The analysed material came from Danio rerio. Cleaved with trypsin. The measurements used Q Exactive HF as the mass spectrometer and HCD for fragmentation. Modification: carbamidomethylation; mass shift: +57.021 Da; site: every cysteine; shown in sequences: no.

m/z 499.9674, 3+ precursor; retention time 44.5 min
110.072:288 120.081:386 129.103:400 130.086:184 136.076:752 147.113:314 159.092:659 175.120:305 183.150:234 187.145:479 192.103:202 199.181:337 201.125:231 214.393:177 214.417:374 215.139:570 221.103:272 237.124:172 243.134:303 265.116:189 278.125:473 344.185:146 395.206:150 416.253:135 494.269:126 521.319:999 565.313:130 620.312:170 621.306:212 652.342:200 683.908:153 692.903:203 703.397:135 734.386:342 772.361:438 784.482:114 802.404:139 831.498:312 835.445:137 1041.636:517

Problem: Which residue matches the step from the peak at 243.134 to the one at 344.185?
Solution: Peak-to-peak difference 101.051; matches threonine (T), residue mass 101.048.

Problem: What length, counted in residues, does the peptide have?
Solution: 13 amino acid residues.

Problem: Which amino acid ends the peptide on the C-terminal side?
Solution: Lysine, written K.

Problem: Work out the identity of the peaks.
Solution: 147.113 [y1 +K]; 703.397 [y6]; 831.498 [y7 +K]; 416.253 [y7++]; 1041.636 [y9 +PI]; 521.319 [y9++]; 692.903 [y12++ +ETI]; 243.134 [b2 +IE]; 344.185 [b3 +T]; 129.103 [y1-H2O]; 130.086 [y1-NH3]; 683.908 [y12-H2O++]; 215.139 [a2]

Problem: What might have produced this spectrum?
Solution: IETIPIKEQLSVK
ID confidence: 99%
Other possibilities: -